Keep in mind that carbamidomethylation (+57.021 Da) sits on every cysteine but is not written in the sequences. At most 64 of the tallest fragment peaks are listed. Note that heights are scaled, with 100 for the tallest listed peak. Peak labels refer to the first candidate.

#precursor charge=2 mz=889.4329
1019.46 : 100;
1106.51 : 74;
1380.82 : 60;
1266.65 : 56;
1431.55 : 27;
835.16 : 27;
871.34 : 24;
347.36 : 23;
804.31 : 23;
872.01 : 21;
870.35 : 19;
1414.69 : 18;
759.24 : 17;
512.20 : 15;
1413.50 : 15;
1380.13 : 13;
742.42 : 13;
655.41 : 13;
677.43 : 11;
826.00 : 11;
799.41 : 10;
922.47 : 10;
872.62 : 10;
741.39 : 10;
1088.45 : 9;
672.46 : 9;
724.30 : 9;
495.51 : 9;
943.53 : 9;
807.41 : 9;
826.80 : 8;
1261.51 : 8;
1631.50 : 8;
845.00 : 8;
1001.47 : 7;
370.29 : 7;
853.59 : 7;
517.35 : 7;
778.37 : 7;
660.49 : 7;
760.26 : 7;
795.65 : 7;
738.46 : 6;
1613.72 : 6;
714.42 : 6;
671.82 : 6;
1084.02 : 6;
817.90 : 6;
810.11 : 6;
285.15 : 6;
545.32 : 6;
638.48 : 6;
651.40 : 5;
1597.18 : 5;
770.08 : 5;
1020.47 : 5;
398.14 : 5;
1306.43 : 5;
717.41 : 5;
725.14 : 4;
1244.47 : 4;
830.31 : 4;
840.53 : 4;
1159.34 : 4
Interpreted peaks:
| m/z | ion |
|---|---|
| 1019.46 | y10+ |
| 1106.51 | y11+ |
| 1380.82 | y13+ |
| 1266.65 | y12+ |
| 1431.55 | b14+ |
| 835.16 | y8+ |
| 347.36 | y3+ |
| 804.31 | y15++ |
| 1414.69 | b14-NH3+ |
| 759.24 | b7+ |
| 512.20 | b5+ |
| 1413.50 | b14-H2O+ |
| 742.42 | b7-NH3+ |
| 655.41 | b6-NH3+ |
| 677.43 | y6+ |
| 922.47 | y9+ |
| 741.39 | b7-H2O+ |
| 1088.45 | y11-H2O+ |
| 672.46 | b6+ |
| 943.53 | b9+ |
| 1261.51 | b12+ |
| 1631.50 | b16+ |
| 1001.47 | y10-H2O+ |
| 370.29 | a4+ |
| 517.35 | y5+ |
| 778.37 | y7+ |
| 738.46 | y14-H2O++ |
| 1613.72 | b16-H2O+ |
| 285.15 | b3+ |
| 1020.47 | y10+ iso1 |
| 398.14 | b4+ |
| 1244.47 | b12-NH3+ |
Plausible peptides: {"VANINCSPSGTCGITVK": "99%"}
Modifications: only the fixed ones | Precursor error: +0.8 ppm | Explained intensity: 70% | Cleavages seen: 13 of 16 | Measured neutral mass: 1776.851 Da | Cleavage: one end was not made by the enzyme | Order not shown by the fragments: V1-A2, G13-I14, T15-V16

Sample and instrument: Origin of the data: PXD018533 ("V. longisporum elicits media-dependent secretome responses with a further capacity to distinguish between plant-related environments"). Source organism: Verticillium longisporum. Sample details: strain: Vl43; material: culture supernatant (exoproteome); medium: simulated xylem medium; time: 4 days in test medium after 4 days pre-culture. Digestion: trypsin. Measured on LTQ Orbitrap Velos (CID). Low-resolution MS/MS; allow 0.5 m/z on fragment masses.